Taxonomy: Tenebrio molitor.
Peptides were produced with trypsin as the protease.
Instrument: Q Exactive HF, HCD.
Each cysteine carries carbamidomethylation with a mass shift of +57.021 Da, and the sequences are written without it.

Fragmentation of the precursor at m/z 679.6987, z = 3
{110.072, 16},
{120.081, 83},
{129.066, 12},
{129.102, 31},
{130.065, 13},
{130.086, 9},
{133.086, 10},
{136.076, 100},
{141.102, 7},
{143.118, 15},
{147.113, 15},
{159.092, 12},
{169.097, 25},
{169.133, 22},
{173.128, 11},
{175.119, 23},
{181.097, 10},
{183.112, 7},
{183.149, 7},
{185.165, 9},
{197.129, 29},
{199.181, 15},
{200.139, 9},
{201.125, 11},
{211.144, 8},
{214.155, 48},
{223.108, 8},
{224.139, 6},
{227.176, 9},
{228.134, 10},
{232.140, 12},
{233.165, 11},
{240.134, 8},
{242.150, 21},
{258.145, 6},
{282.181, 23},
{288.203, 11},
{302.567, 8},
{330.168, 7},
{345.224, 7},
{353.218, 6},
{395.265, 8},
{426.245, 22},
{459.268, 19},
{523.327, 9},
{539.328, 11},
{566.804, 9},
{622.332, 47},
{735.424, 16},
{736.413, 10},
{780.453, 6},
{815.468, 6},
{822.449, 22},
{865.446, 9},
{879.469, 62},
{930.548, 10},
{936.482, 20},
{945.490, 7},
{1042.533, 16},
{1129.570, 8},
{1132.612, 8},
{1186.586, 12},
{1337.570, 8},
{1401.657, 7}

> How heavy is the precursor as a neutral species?
First m/z − 1.00728, then × 3: 2036.074 Da.

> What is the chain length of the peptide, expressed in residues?
It has 20 residues.

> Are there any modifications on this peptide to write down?
No reportable modification.

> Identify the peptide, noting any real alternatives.
* QIPAILSGAGSYGSLYNLGR, probability 0.99

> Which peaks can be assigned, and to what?
mz,ion
175.12,y1+
232.14,y2+
345.22,y3+
459.27,y4+
622.33,y5+
822.45,y7+
879.47,y8+
1042.53,y9+
1129.57,y10+
1186.59,y11+
242.15,b2+
523.33,b5+
224.14,b2-H2O+
214.16,a2+
129.07,int. GA
141.10,int. PA-CO
169.10,int. PA
173.13,int. LS-CO
183.11,int. LS-H2O
183.15,int. IP-CO
199.18,int. IL-CO
200.14,int. NL-CO
201.13,int. LS
211.14,int. IP
227.18,int. IL
228.13,int. NL
240.13,int. LSG-H2O
258.15,int. LSG
282.18,int. IPA
395.27,int. IPAI
136.08,Imm-Y

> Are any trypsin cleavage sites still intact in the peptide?
No, none.